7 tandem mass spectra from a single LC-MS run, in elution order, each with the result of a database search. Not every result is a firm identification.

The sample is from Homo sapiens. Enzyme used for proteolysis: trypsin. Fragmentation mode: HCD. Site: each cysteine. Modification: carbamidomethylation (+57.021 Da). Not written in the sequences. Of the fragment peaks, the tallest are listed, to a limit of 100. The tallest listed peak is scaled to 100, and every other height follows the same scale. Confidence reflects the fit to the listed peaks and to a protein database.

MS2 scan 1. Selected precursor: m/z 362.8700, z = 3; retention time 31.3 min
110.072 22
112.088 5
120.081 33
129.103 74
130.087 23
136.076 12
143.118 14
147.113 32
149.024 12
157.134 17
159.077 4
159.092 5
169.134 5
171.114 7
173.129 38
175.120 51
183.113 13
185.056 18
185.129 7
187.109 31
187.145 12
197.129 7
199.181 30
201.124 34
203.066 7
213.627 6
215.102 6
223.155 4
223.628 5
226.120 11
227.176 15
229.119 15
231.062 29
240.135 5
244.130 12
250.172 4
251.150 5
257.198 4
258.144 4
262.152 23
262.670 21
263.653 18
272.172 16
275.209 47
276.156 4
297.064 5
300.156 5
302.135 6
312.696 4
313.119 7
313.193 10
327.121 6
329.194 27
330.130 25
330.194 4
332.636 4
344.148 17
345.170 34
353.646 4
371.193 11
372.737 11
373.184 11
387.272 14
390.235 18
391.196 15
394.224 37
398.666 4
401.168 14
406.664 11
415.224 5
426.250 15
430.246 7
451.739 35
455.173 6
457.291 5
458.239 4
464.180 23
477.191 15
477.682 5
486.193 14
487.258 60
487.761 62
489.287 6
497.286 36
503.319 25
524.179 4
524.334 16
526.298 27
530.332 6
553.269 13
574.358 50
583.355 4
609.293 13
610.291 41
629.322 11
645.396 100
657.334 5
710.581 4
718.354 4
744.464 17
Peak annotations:
147.113	y_1 +K
275.209	y_2 +K
390.235	y_3 +D
503.319	y_4 +L
574.358	y_5 +A
645.396	y_6 +A
129.103	y_1-H2O
130.087	y_1-NH3
257.198	y_2-H2O
187.109	y_3-NH3++
Top candidate: (+43.01)-ANAAAAALDKK
Reliability: high, 95%
Matched intensity: 24%
Backbone bonds with an ion: 6 of 10
Protein: Putative uncharacterized protein MYH16 (MYH16, Q9H6N6)
Order not fixed by the main ion series: A1-A5

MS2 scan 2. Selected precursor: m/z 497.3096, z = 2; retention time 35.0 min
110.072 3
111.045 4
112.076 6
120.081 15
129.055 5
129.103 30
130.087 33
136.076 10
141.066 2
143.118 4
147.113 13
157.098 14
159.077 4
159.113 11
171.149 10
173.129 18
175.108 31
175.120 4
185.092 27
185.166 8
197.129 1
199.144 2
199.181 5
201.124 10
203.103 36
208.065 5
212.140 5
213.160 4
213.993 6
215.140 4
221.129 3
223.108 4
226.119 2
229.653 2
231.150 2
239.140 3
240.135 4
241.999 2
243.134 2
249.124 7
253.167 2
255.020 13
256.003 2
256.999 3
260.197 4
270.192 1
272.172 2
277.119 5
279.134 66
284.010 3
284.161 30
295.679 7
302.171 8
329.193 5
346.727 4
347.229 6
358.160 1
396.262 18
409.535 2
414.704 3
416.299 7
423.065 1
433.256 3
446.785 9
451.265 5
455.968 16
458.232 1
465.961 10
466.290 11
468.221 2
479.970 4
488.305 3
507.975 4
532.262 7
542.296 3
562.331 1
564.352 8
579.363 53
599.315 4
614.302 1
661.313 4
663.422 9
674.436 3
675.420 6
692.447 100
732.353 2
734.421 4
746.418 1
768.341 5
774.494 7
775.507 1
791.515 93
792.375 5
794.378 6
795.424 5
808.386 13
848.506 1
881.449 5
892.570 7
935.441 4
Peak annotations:
147.113	y_1 +K
260.197	y_2 +L
416.299	y_3 +R
579.363	y_4 +Y
692.447	y_5 +L
346.727	y_5++
791.515	y_6 +V
396.262	y_6++
892.570	y_7 +T
446.785	y_7++
203.103	b_2 +TT
302.171	b_3 +V
734.421	b_6 +LYR
129.103	y_1-H2O
130.087	y_1-NH3
562.331	y_4-NH3
675.420	y_5-NH3
774.494	y_6-NH3
185.092	b_2-H2O
284.161	b_3-H2O
175.108	a_2
488.305	prec-H2O++
173.129	int(TV-CO)
185.166	int(VL-CO)
201.124	int(TV)
213.160	int(VL)
270.192	int(RL)
433.256	int(LYR)
136.076	imm Y
Top candidate: TTVLYRLK
Reliability: very high, 99%
Matched intensity: 59%
Backbone bonds with an ion: 7 of 7
Protein: ADP-ribosylation factor-like protein 4C (ARL4C, P56559)
Order not fixed by the main ion series: none

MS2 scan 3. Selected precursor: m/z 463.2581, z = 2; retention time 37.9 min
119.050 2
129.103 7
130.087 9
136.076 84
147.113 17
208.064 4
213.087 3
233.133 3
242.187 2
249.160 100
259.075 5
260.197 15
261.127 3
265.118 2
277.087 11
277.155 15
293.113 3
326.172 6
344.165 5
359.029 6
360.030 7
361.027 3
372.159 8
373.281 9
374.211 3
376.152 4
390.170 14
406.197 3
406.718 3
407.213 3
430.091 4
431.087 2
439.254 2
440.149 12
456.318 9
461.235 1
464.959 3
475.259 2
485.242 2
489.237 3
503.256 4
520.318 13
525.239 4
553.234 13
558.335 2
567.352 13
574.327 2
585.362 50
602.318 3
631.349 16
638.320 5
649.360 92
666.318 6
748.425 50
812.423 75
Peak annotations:
147.113	y_1 +K
260.197	y_2 +L
373.281	y_3 +I
520.318	y_4 +M(+15.99)
649.360	y_5 +E
812.423	y_6 +Y
406.718	y_6++
277.155	b_2 +LY
406.197	b_3 +E
553.234	b_4 +M(+15.99)
666.318	b_5 +I
129.103	y_1-H2O
130.087	y_1-NH3
242.187	y_2-H2O
456.318	y_4-CH4SO
585.362	y_5-CH4SO
631.349	y_5-H2O
748.425	y_6-CH4SO
489.237	b_4-CH4SO
602.318	b_5-CH4SO
249.160	a_2
525.239	a_4
638.320	a_5
233.133	int(M(+15.99)I-CO)
259.075	int(EM(+15.99)-H2O)
261.127	int(M(+15.99)I)
265.118	int(YE-CO)
277.087	int(EM(+15.99))
293.113	int(YE)
372.159	int(EM(+15.99)I-H2O)
374.211	int(M(+15.99)IL)
390.170	int(EM(+15.99)I)
440.149	int(YEM(+15.99))
503.256	int(EM(+15.99)IL)
136.076	imm Y
Top candidate: LYEM(+15.99)ILK
Reliability: very high, 99%
Matched intensity: 90%
Backbone bonds with an ion: 6 of 6
Order not fixed by the main ion series: none

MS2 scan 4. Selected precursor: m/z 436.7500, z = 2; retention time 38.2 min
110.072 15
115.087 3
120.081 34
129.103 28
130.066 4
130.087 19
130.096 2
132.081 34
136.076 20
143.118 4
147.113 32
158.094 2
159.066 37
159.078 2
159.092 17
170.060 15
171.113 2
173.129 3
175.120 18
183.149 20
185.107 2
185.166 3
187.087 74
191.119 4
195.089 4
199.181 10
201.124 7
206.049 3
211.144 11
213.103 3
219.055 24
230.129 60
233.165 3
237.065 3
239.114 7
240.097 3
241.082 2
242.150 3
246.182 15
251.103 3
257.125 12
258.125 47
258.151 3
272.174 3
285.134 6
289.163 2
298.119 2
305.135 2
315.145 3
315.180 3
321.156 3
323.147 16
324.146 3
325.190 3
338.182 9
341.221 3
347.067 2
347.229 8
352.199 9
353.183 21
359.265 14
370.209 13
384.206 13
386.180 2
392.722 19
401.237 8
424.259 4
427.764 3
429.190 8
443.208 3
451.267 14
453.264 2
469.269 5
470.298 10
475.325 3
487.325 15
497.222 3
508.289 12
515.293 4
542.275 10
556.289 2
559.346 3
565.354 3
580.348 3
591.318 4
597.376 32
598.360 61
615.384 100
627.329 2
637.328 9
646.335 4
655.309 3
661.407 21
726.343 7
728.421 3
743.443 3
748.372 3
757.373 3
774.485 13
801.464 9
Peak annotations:
147.113	y_1 +K
246.182	y_2 +V
359.265	y_3 +L
487.325	y_4 +Q
615.384	y_5 +Q
801.464	y_6 +W
401.237	y_6++
258.125	b_2 +AW
386.180	b_3 +Q
627.329	b_5 +QL
129.103	y_1-H2O
130.087	y_1-NH3
470.298	y_4-NH3
598.360	y_5-NH3
392.722	y_6-NH3++
230.129	a_2
341.221	int(QLV)
370.209	int(QQL)
443.208	int(WQQ)
556.289	int(WQQL)
159.092	imm W
Top candidate: AWQQLVK
Reliability: high, 90%
Matched intensity: 41%
Backbone bonds with an ion: 6 of 6
Protein: DNA repair protein XRCC2 (XRCC2, O43543)
Order not fixed by the main ion series: none

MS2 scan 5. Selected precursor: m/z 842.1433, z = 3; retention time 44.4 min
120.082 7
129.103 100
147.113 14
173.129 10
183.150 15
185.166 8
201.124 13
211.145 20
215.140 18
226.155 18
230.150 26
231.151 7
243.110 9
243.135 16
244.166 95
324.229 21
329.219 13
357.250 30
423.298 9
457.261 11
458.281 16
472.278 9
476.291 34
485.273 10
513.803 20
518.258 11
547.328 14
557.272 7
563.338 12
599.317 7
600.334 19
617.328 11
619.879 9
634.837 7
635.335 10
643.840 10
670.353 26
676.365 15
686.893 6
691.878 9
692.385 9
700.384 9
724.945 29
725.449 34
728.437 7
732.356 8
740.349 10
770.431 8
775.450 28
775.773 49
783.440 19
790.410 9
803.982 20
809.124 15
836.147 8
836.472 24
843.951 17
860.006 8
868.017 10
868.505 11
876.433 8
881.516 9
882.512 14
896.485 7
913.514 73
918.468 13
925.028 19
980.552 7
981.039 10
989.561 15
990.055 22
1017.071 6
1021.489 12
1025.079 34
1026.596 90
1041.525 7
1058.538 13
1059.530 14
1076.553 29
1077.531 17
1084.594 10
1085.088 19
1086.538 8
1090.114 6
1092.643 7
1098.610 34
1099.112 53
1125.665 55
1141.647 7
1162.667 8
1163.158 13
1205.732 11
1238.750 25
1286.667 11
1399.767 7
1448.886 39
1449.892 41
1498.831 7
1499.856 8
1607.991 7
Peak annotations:
147.113	y_1 +K
244.166	y_2 +P
357.250	y_3 +L
472.278	y_4 +D
600.334	y_5 +Q
728.437	y_6 +K
913.514	y_8 +AN
457.261	y_8++
1026.596	y_9 +I
513.803	y_9++
1125.665	y_10 +V
563.338	y_10++
1238.750	y_11 +L
619.879	y_11++
1448.886	y_13 +PL
724.945	y_13++
803.982	y_15++ +GT
868.017	y_16++ +Q
925.028	y_17++ +N
989.561	y_18++ +E
1025.079	y_19++ +A
1098.610	y_20++ +F
1162.667	y_21++ +K
809.124	y_22+++ +T
201.124	b_2 +VT
329.219	b_3 +K
476.291	b_4 +F
547.328	b_5 +A
676.365	b_6 +E
790.410	b_7 +N
918.468	b_8 +Q
1076.553	b_10 +GT
1286.667	b_12 +PL
643.840	b_12++
1399.767	b_13 +L
700.384	b_13++
1498.831	b_14 +V
1084.594	b_20++
129.103	y_1-H2O
226.155	y_2-H2O
896.485	y_8-NH3
980.552	y_18-H2O++
981.039	y_18-NH3++
458.281	b_4-H2O
1058.538	b_10-H2O
634.837	b_12-H2O++
635.335	b_12-NH3++
691.878	b_13-NH3++
173.129	a_2
836.147	prec-H2O+++
836.472	prec-NH3+++
183.150	int(PL-CO)
211.145	int(PL)
230.150	int(TK)
243.110	int(NQ)
324.229	int(PLL)
423.298	int(PLLV)
485.273	int(KQDL)
120.082	imm F
692.385	b_13-NH3++ iso1
725.449	y_13++ iso1
990.055	y_18++ iso1
1085.088	b_20++ iso1
1099.112	y_20++ iso1
1449.892	y_13 iso1
Top candidate: VTKFAENQGTPLLVIANKQDLPK
Reliability: very high, 99%
Matched intensity: 77%
Backbone bonds with an ion: 19 of 22
Protein: ADP-ribosylation factor-like protein 4C (ARL4C, P56559)
Order not fixed by the main ion series: G9-T10, P11-L12, A16-N17

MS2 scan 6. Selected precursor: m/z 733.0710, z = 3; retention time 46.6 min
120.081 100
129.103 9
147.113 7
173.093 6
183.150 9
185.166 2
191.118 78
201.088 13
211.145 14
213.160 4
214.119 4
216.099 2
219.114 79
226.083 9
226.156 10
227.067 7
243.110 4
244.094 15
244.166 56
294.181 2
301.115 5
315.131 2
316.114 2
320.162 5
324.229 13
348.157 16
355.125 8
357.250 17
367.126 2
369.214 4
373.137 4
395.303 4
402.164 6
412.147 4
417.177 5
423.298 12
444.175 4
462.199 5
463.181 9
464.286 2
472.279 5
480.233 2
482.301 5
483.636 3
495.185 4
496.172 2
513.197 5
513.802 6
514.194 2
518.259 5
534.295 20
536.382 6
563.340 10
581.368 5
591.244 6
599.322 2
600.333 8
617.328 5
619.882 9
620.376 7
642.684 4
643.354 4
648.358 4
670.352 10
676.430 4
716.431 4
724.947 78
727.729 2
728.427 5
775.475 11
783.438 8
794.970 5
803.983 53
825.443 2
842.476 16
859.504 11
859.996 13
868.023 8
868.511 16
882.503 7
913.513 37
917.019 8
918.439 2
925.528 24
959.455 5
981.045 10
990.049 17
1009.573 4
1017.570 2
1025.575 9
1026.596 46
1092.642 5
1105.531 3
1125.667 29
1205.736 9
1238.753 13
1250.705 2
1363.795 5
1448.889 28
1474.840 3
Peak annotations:
147.113	y_1 +K
244.166	y_2 +P
357.250	y_3 +L
472.279	y_4 +D
600.333	y_5 +Q
728.427	y_6 +K
842.476	y_7 +N
913.513	y_8 +A
1026.596	y_9 +I
513.802	y_9++
1125.667	y_10 +V
563.340	y_10++
1238.753	y_11 +L
619.882	y_11++
1448.889	y_13 +PL
724.947	y_13++
775.475	y_14++ +T
803.983	y_15++ +G
868.511	y_16++ +Q(+0.98)
925.528	y_17++ +N
990.049	y_18++ +E
1025.575	y_19++ +A
219.114	b_2 +FA
348.157	b_3 +E
462.199	b_4 +N
591.244	b_5 +Q(+0.98)
959.455	b_9
129.103	y_1-H2O
226.156	y_2-H2O
825.443	y_7-NH3
1009.573	y_9-NH3
716.431	y_13-NH3++
794.970	y_15-H2O++
859.504	y_16-H2O++
859.996	y_16-NH3++
917.019	y_17-NH3++
981.045	y_18-H2O++
191.118	a_2
320.162	a_3
173.093	int(AE-CO)
183.150	int(PL-CO)
185.166	int(LV-CO)
201.088	int(AE)
211.145	int(PL)
213.160	int(LV)
216.099	int(EN-CO)
226.083	int(EN-H2O)
244.094	int(EN)
301.115	int(NQ(+0.98)G)
315.131	int(AEN)
324.229	int(PLL)
355.125	int(ENQ(+0.98)-H2O)
369.214	int(GTPL)
373.137	int(ENQ(+0.98))
402.164	int(NQ(+0.98)GT)
423.298	int(PLLV)
444.175	int(AENQ(+0.98))
536.382	int(PLLVI)
120.081	imm F
Top candidate: FAENQ(+0.98)GTPLLVIANKQDLPK
Reliability: moderate, 65%
Lower-ranked matches: FAEN(+0.98)QGTPLLVIANKQDLPK - very low, 35%
Protein: ADP-ribosylation factor-like protein 4C (ARL4C, P56559)

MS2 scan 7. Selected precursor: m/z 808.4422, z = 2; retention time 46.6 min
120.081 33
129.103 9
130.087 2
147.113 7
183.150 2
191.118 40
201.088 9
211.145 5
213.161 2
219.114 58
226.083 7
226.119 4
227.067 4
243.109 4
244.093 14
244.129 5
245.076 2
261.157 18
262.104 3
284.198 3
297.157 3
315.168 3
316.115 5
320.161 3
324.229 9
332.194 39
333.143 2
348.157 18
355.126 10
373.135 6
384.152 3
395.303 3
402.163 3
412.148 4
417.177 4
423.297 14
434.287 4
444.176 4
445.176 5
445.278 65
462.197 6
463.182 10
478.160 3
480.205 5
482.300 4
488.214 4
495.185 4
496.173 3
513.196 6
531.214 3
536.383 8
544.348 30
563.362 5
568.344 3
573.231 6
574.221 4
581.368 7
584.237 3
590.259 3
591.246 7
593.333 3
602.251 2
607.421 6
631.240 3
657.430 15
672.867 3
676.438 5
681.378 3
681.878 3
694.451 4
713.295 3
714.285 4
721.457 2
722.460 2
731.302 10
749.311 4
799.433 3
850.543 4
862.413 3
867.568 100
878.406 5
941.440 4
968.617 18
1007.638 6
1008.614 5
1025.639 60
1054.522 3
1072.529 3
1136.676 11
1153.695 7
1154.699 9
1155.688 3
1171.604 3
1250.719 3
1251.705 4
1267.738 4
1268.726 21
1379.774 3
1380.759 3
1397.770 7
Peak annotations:
147.113	y_1 +K
261.157	y_2 +N
332.194	y_3 +A
445.278	y_4 +I
544.348	y_5 +V
657.430	y_6 +L
867.568	y_8 +PL
434.287	y_8++
968.617	y_9 +T
1025.639	y_10 +G
1153.695	y_11 +Q
1268.726	y_12 +N(+0.98)
1397.770	y_13 +E
219.114	b_2 +FA
348.157	b_3 +E
463.182	b_4 +N(+0.98)
591.246	b_5 +Q
749.311	b_7 +GT
1072.529	b_10 +PLL
1171.604	b_11 +V
129.103	y_1-H2O
130.087	y_1-NH3
244.129	y_2-NH3
315.168	y_3-NH3
850.543	y_8-NH3
1008.614	y_10-NH3
1136.676	y_11-NH3
568.344	y_11-H2O++
1250.719	y_12-H2O
1251.705	y_12-NH3
445.176	b_4-H2O
573.231	b_5-H2O
574.221	b_5-NH3
631.240	b_6-NH3
731.302	b_7-H2O
941.440	b_9-H2O
1054.522	b_10-H2O
191.118	a_2
320.161	a_3
799.433	prec-H2O++
183.150	int(PL-CO)
201.088	int(AE)
211.145	int(PL)
213.161	int(LV)
227.067	int(EN(+0.98)-H2O)
244.093	int(N(+0.98)Q)
245.076	int(EN(+0.98))
284.198	int(VIA)
316.115	int(AEN(+0.98))
324.229	int(PLL)
355.126	int(EN(+0.98)Q-H2O)
373.135	int(EN(+0.98)Q)
402.163	int(N(+0.98)QGT)
423.297	int(PLLV)
444.176	int(AEN(+0.98)Q)
536.383	int(PLLVI)
607.421	int(PLLVIA)
120.081	imm F
1154.699	y_11 iso1
Top candidate: FAEN(+0.98)QGTPLLVIANK
Reliability: high, 85%
Lower-ranked matches: FAENQ(+0.98)GTPLLVIANK - very low, 15%
Matched intensity: 84%
Backbone bonds with an ion: 12 of 14
Protein: ADP-ribosylation factor-like protein 4C (ARL4C, P56559)
Order not fixed by the main ion series: F1-A2, P8-L9